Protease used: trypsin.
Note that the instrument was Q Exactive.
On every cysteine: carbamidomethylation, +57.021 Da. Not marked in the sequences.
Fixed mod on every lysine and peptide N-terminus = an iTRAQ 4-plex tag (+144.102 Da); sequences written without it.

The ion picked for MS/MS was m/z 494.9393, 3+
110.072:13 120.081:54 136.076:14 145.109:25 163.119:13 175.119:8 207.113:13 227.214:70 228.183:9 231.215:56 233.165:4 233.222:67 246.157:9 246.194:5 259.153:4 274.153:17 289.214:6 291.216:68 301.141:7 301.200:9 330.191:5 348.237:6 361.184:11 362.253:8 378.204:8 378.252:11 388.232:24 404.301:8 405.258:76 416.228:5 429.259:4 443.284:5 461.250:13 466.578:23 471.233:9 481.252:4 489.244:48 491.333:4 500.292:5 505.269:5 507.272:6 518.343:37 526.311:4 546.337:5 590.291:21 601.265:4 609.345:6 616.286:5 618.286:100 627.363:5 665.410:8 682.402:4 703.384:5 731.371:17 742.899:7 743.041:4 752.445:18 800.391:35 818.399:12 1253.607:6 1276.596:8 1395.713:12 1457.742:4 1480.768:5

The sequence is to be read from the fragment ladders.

The precursor m/z of 494.9393 at charge 3+ translates to a neutral mass of 1481.796 Da.

y ions, from the C-terminus, starting at water plus a proton (19.018):
y1 291.216: +272.198 = K(+144.10)
y2 405.258: +114.042 = N
y3 518.343: +113.085 = L/I
y4 665.410: +147.067 = F
y5 752.445: +87.035 = S
Difference between MH+ and the last y ion: 730.36 = residues not identified by this step

Reading from the N-terminal end, the b series starts at a proton (1.007):
b1 274.153: +273.146 = E with the terminal +144.10
b2 361.184: +87.031 = S
b3 489.244: +128.060 = Q
b4 618.286: +129.042 = E
b5 731.371: +113.085 = L/I
b6 818.399: +87.028 = S

The spectrum matches ESQEISFINK, whose calculated mass is 1481.797 Da. Note that the steps do not separate L from I.

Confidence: 99%
Identified fragments:
  120.081 immonium F
  145.109 intact tag
  246.157 a1
  274.153 b1
  291.216 y1
  361.184 b2
  388.232 y2-NH3
  405.258 y2
  461.250 a3
  471.233 b3-H2O
  489.244 b3
  518.343 y3
  590.291 a4
  601.265 b4-NH3
  618.286 b4
  665.410 y4
  731.371 b5
  752.445 y5
  800.391 b6-H2O
  818.399 b6